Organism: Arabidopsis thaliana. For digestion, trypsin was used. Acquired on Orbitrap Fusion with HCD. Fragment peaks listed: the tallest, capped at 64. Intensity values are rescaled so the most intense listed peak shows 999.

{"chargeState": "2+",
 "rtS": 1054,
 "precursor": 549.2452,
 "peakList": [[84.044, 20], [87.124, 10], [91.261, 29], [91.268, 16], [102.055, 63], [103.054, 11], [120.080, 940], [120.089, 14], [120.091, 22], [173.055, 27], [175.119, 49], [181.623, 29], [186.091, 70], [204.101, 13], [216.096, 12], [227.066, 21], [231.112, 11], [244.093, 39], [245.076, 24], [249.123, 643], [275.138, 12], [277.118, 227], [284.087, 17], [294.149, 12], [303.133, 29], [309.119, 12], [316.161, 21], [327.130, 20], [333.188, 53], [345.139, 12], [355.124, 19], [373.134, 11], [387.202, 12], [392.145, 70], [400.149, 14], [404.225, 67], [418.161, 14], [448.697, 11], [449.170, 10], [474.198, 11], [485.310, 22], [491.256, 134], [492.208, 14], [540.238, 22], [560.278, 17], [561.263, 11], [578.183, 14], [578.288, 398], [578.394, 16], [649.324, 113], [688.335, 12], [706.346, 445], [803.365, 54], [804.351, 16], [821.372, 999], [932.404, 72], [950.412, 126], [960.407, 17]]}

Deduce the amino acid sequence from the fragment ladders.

Taking the precursor at m/z 549.2452 with its charge of 2+, we get a neutral mass of 1096.476 Da.

We read the y series from the C-terminus, starting from water plus a proton (19.018):
y1 175.119: +156.101 = R
y3 333.188: +158.069 = perhaps A + S, or G + T (order unknown)
y4 404.225: +71.037 = A
y5 491.256: +87.031 = S
y6 578.288: +87.032 = S
y7 649.324: +71.036 = A
y8 706.346: +57.022 = G
y9 821.372: +115.026 = D
y10 950.412: +129.040 = E
Step from the last y ion to MH+: 147.07 = F

The b-ion series, read from the N-terminus, with a start of 1.007 (one proton):
b2 277.118: +276.111 = perhaps E + F (order unknown)
b3 392.145: +115.027 = D
b4 449.170: +57.025 = G

These singly charged ions give only part of the sequence: FEDGASSA[158.069]R.

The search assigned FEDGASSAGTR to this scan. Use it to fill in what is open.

158.069 Da is GT, whose residues add up to 158.069.
Peptide mass: 1096.479 Da (calculated).

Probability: 0.99
Annotation:
| m/z | ion |
|---|---|
| 175.12 | y1 |
| 333.19 | y3 |
| 404.23 | y4 |
| 491.26 | y5 |
| 578.29 | y6 |
| 649.32 | y7 |
| 706.35 | y8 |
| 821.37 | y9 |
| 950.41 | y10 |
| 277.12 | b2 |
| 392.15 | b3 |
| 449.17 | b4 |
| 316.16 | y3-NH3 |
| 387.20 | y4-NH3 |
| 560.28 | y6-H2O |
| 561.26 | y6-NH3 |
| 688.34 | y8-H2O |
| 803.37 | y9-H2O |
| 804.35 | y9-NH3 |
| 932.40 | y10-H2O |
| 249.12 | a2 |
| 540.24 | parent-H2O²⁺ |
| 173.06 | internal-DG |
| 216.10 | internal-GAS |
| 227.07 | internal-ED-H2O |
| 244.09 | internal-DGA |
| 245.08 | internal-ED |
| 373.13 | internal-EDGA |
| 84.04 | imm E-H2O |
| 102.06 | imm E |
| 120.08 | imm F |